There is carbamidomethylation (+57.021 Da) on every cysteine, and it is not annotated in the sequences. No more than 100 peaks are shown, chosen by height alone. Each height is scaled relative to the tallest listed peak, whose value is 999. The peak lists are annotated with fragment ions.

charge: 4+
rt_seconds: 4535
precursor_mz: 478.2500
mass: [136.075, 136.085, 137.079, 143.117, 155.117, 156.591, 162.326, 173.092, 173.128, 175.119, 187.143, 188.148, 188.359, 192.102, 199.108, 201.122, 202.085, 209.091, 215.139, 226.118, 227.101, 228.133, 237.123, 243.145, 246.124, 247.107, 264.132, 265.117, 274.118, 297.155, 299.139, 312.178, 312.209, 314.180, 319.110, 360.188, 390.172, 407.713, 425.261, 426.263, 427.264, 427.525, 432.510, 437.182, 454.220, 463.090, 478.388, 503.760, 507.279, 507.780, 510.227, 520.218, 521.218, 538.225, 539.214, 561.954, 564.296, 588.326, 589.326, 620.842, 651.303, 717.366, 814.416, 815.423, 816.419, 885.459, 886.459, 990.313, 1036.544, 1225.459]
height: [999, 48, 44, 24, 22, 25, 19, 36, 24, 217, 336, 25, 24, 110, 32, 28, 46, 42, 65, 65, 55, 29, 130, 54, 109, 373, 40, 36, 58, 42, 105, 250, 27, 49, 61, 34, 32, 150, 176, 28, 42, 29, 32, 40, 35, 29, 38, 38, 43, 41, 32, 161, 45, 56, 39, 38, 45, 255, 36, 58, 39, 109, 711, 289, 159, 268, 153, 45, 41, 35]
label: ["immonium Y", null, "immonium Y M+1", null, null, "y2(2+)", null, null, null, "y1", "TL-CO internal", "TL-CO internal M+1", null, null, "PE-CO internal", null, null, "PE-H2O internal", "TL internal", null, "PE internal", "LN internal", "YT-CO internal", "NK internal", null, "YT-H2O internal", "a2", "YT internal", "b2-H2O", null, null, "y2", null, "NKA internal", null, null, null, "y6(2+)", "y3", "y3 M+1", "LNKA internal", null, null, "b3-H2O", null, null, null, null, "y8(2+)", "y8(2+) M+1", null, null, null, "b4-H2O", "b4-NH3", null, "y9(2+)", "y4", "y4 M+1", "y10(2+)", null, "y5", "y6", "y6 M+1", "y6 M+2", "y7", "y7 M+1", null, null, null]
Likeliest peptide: QYYTLLNKAPEYLHR isolated at M+1
Assignment confidence: 50%
Close rivals: QYYTLLN[Deamidated]KAPEYLHR (30%); Q[Deamidated]YYTLLNKAPEYLHR (10%)
Source protein: Ras GTPase-activating protein-binding protein 2 (G3BP2, Q9UN86); Protein's organism: Homo sapiens

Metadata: The specimen is from Homo sapiens. Sample details: material: cultured cells; fraction: HILIC fraction 11. Enzyme used for proteolysis: trypsin. The method of fragmentation was HCD.